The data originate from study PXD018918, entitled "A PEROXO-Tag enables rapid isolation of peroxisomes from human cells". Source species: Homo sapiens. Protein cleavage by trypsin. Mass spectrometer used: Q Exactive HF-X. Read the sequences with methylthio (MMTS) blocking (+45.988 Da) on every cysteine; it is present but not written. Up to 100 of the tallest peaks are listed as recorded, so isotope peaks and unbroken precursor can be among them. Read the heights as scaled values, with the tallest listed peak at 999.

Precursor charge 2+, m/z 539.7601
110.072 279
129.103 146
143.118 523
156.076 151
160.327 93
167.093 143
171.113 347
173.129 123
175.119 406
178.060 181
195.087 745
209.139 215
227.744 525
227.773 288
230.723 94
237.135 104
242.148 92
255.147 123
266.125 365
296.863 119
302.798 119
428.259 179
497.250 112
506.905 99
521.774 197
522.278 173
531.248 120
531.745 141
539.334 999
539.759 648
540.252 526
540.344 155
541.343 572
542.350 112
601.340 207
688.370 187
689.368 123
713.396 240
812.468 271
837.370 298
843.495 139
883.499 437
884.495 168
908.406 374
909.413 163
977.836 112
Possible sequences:
#1 AVACSGAAQVR (0.99)
Mods: only the fixed ones; Chemical formula: C42H75N15O14S2; Error: -0.3 ppm; Explained intensity: 30%; Bond coverage: 5 of 10; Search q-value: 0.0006; Protein match: Symplekin (SYMPK, Q92797); Protein positions: 575-585; Organism: Homo sapiens; Precursor neutral mass: 1077.506 Da
Fragment matches: {"175.119": "y1+", "601.340": "y6+", "688.370": "y7+", "837.370": "y8+", "908.406": "y9+", "171.113": "b2+", "242.148": "b3+", "143.118": "a2+", "531.248": "parent-NH3++", "539.759": "parent++", "531.745": "parent-NH3++ 13C", "689.368": "y7+ 13C", "909.413": "y9+ 13C"}